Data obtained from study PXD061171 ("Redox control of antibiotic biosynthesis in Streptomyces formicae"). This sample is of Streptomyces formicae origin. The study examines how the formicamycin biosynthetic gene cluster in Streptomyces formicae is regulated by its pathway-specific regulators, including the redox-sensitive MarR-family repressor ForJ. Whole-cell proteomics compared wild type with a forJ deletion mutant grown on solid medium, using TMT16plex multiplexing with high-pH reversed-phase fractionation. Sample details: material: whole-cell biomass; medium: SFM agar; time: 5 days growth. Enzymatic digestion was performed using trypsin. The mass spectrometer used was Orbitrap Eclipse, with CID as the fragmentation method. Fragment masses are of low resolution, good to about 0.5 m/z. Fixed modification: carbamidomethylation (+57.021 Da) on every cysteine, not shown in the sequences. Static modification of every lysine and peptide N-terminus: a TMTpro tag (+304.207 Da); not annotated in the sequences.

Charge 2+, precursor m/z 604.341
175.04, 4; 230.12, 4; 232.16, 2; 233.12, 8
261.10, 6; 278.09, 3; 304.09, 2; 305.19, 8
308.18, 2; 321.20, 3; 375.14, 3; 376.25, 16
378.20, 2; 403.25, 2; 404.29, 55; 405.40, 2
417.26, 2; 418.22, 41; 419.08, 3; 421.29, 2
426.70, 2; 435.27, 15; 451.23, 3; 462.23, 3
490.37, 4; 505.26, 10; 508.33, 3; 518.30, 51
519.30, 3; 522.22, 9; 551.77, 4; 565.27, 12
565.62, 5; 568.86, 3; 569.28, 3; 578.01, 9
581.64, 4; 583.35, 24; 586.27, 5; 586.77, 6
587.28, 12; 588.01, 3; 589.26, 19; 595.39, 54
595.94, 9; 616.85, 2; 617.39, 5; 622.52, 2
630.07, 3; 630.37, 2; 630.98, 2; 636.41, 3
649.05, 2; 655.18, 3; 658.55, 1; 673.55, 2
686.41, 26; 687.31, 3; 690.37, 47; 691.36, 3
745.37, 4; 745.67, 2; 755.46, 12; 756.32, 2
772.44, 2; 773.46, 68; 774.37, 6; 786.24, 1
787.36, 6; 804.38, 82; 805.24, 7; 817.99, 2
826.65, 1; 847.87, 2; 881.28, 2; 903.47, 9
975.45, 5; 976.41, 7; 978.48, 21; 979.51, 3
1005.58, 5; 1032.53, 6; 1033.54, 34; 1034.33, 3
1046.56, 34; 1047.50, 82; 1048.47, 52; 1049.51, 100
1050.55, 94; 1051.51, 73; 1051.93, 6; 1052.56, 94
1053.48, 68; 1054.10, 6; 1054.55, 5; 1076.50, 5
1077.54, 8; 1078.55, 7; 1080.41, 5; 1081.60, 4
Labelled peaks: y1 +R at 175.04, y3 +PY at 435.27, y4 +S at 522.22, y6 +PA at 690.37, y7 +N at 804.38, b1 +V at 404.29, b2 +N at 518.30, b4 +PA at 686.41, b5 +S at 773.46, b7 +PY at 1033.54, y2-NH3 at 321.20, y3-H2O at 417.26, y3-NH3 at 418.22, y4-NH3 at 505.26, y7-NH3 at 787.36, b5-H2O at 755.46, a1 at 376.25, a2 at 490.37, a3 at 587.28, a7 at 1005.58, p-H2O++ at 595.39, b1 iso1 at 405.40, y3-NH3 iso1 at 419.08, b2 iso1 at 519.30, b4 iso1 at 687.31, y6 iso1 at 691.36, b5 iso1 at 774.37, y7 iso1 at 805.24
Rank 1: VNPASPYR, probability 99%
PTMs: only the fixed ones; Chemical formula: C48[13C]7H87N13[15N]2O15; Explained intensity: 39%; Organism: Streptomyces formicae; Measured neutral mass: 1206.667 Da